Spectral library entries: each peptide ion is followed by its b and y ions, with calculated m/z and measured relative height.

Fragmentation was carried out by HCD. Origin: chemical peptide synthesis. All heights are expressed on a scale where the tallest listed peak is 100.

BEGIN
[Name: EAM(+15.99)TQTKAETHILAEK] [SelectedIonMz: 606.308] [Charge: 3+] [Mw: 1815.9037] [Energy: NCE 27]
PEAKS
147.113 66 y1
201.087 21 b2
276.155 11 y2
347.193 16 y3
348.122 12 b3
355.713 26 y6 2+
406.237 59 y7 2+
449.170 4 b4
460.277 40 y4
506.277 10 y9 2+
570.325 13 y10 2+
573.361 47 y5
577.229 5 b5
620.848 58 y11 2+
622.782 19 b11 2+
679.324 11 b12 2+
684.878 25 y12 2+
710.420 27 y6
735.402 100 y13 2+
771.385 10 b14 2+
808.919 71 y14 2+
811.467 21 y7
835.906 22 b15 2+
844.438 14 y15 2+
877.408 5 b8
940.510 13 y8
1006.451 11 b9
1011.547 13 y9
END

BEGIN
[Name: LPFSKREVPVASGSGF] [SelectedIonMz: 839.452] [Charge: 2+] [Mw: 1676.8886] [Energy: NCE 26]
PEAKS
166.086 12 y1
211.144 18 b2
223.108 21 y2
310.140 16 y3
358.213 8 b3
367.161 11 y4
445.245 5 b4
454.193 39 y5
479.279 6 b8 2+
525.230 41 y6
527.806 4 b9 2+
573.340 6 b5
577.340 16 b10 2+
612.859 42 b11 2+
624.299 3 y7
656.375 56 b12 2+
660.849 5 y13 2+
684.885 48 b13 2+
721.352 100 y8
728.401 87 b14 2+
729.441 4 b6
734.383 13 y14 2+
756.912 62 b15 2+
782.910 58 y15 2+
820.420 6 y9
858.483 11 b7
957.552 88 b8
1054.604 3 b9
1105.564 7 y11
1153.673 31 b10
1224.710 32 b11
1233.659 3 y12
1311.742 8 b12
1320.691 6 y13
1368.763 6 b13
1455.795 2 b14
1467.759 7 y14
END

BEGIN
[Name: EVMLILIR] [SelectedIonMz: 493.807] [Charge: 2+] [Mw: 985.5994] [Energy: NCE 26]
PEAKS
175.119 13 y1
229.118 27 b2
257.689 1 y4 2+
288.203 16 y2
314.231 3 y5 2+
360.159 10 b3
379.751 6 y6 2+
401.287 76 y3
473.243 4 b4
514.371 100 y4
586.327 1 b5
627.455 61 y5
758.496 81 y6
857.564 2 y7
END

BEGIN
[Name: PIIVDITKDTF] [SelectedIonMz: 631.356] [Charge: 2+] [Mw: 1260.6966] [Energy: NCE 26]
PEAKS
166.086 62 y1
211.144 100 b2
267.134 18 y2
324.228 56 b3
423.297 18 b4
498.292 6 b9 2+
510.256 16 y4
538.324 19 b5
548.816 26 b10 2+
611.304 25 y5
651.408 8 b6
724.388 19 y6
752.455 7 b7
839.415 52 y7
938.483 68 y8
995.577 8 b9
1051.567 88 y9
1164.651 6 y10
END

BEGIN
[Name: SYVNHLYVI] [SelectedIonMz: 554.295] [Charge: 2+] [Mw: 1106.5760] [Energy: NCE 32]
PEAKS
132.102 69 y1
231.170 36 y2
251.103 23 b2
350.171 3 b3
357.682 4 b6 2+
601.273 44 b5
644.377 3 y5
714.357 99 b6
758.420 3 y6
857.488 7 y7
877.420 100 b7
976.489 26 b8
END

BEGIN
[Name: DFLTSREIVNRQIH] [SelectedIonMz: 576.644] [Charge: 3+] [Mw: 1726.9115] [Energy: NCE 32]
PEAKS
156.077 100 y1
263.103 17 b2
269.161 10 y2
397.219 2 y3
440.262 1 y7 2+
504.783 2 y8 2+
553.320 7 y4
582.833 2 y9 2+
626.349 8 y10 2+
666.357 3 b11 2+
667.363 5 y5
676.873 49 y11 2+
730.386 11 b12 2+
733.415 65 y12 2+
766.432 4 y6
786.928 15 b13 2+
806.950 3 y13 2+
849.410 3 b7
962.494 2 b8
END

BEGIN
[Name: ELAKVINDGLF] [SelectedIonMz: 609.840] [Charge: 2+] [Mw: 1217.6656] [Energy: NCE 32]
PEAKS
166.086 100 y1
243.134 10 b2
279.170 13 y2
314.171 4 b3
442.266 6 b4
541.334 16 b5
565.262 4 y5
654.419 12 b6
678.346 2 y6
768.461 5 b7
883.488 3 b8
940.510 35 b9
976.546 9 y9
1053.594 6 b10
END

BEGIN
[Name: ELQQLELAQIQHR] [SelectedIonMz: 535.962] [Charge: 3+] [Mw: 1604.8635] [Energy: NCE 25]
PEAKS
175.119 4 y1
243.134 18 b2
277.164 1 y4 2+
312.178 7 y2
341.193 3 y5 2+
371.193 5 b3
376.712 16 y6 2+
433.254 26 y7 2+
440.236 11 y3
497.775 61 y8 2+
499.251 1 b4
553.320 11 y4
554.317 100 y9 2+
612.335 2 b5
618.346 96 y10 2+
681.379 11 y5
682.376 60 y11 2+
738.918 4 y12 2+
741.378 2 b6
752.416 10 y6
854.462 1 b7
865.500 6 y7
994.543 4 y8
1107.627 2 y9
END

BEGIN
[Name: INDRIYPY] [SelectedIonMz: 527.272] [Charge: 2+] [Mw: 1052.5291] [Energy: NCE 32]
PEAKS
182.081 5 y1
228.134 2 b2
279.134 100 y2
436.735 1 b7 2+
442.197 4 y3
499.262 20 b4
612.346 21 b5
711.382 3 y5
775.410 87 b6
826.409 12 y6
940.452 29 y7
END

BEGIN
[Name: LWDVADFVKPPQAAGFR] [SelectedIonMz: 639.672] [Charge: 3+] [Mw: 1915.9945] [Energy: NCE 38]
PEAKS
175.119 6 y1
300.171 14 b2
373.701 8 y7 2+
379.209 2 y3
415.198 20 b3
422.227 22 y8 2+
450.246 3 y4
486.275 7 y9 2+
521.283 5 y5
649.342 3 y6
702.375 1 y13 2+
746.394 19 y7
809.423 2 y15 2+
843.447 100 y8
971.542 18 y9
1070.611 7 y10
1217.679 3 y11
1332.706 1 y12
END

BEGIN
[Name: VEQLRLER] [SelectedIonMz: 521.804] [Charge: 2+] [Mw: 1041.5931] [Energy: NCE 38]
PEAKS
175.119 100 y1
229.118 35 b2
287.177 2 y4 2+
304.162 12 y2
343.719 5 y5 2+
357.177 19 b3
407.748 66 y6 2+
417.246 35 y3
472.270 19 y7 2+
626.362 20 b5
686.431 3 y5
739.446 6 b6
814.489 7 y6
868.489 40 b7
943.532 4 y7
END

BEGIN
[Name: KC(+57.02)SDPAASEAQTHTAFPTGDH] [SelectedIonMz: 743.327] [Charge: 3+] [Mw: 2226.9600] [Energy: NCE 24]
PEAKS
156.077 42 y1
271.104 5 y2
289.133 11 b2
328.125 8 y3
376.165 3 b3
429.173 3 y4
473.700 2 b9 2+
491.192 65 b4
491.723 13 y9 2+
509.219 4 b10 2+
526.226 48 y5
542.246 9 y10 2+
573.248 2 b11 2+
606.276 5 y11 2+
623.772 8 b12 2+
641.794 15 y12 2+
659.282 5 b6
673.294 20 y6
692.302 20 b13 2+
706.315 4 y13 2+
730.319 8 b7
749.831 8 y14 2+
778.344 21 b15 2+
785.350 7 y15 2+
820.869 2 y16 2+
845.379 22 y8
851.878 45 b16 2+
869.395 100 y17 2+
926.908 8 y18 2+
946.393 7 b9
950.928 3 b18 2+
970.424 25 y19 2+
979.439 3 b19 2+
982.438 11 y9
1017.431 5 b10
1036.953 35 b20 2+
1050.440 41 y20 2+
1083.485 5 y10
1145.489 4 b11
1246.537 5 b12
1282.581 2 y12
END

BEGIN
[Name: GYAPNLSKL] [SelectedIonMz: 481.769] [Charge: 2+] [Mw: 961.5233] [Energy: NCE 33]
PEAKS
132.102 15 y1
221.092 100 b2
260.197 11 y2
292.129 12 b3
336.208 60 y6 2+
347.229 16 y3
371.727 10 y7 2+
460.313 13 y4
574.356 20 y5
671.409 92 y6
742.446 39 y7
END